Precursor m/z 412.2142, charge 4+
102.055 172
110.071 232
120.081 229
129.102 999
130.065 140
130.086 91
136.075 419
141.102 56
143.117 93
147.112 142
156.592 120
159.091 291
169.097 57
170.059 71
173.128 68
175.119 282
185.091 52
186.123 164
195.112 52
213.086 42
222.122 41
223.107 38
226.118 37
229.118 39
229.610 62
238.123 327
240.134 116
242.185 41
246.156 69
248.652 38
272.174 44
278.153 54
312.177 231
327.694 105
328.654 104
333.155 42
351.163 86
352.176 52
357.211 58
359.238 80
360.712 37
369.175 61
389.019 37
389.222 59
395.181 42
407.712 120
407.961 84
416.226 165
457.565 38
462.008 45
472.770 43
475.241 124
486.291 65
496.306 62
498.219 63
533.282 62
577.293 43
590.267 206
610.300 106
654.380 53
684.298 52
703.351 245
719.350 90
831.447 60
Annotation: {"175.119": "y1 +R", "312.177": "y2 +H", "156.592": "y2++", "475.241": "y3 +Y", "238.123": "y3++", "590.267": "y4 +D", "703.351": "y5 +L", "352.176": "y5++", "831.447": "y6 +K", "416.226": "y6++", "472.770": "y7++ +I", "229.610": "y3-NH3++", "240.134": "b2-H2O", "369.175": "b3-H2O", "185.091": "b3-H2O++", "498.219": "b4-H2O", "684.298": "b5-H2O", "577.293": "b9-H2O++", "102.055": "a1", "407.712": "parent-H2O++++", "229.118": "int(LD)", "242.185": "int(IK)", "357.211": "int(KLD)", "110.071": "imm H", "136.075": "imm Y", "159.091": "imm W", "407.961": "parent-H2O++++ iso1"}
Peptide candidates:
1. EKEEWIKLDYHR, probability 99%
Modified residues: none | Calculated monoisotopic mass: 1644.8260 Da | Matched intensity: 51% | Cleavages seen: 7 of 11 | Protein's organism: Homo sapiens | Precursor neutral mass: 1644.828 Da

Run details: The sample originates from Homo sapiens. Sample conditions: material: ejaculated spermatozoa. Enzymatic digestion was performed using trypsin. Fragmentation mode: HCD.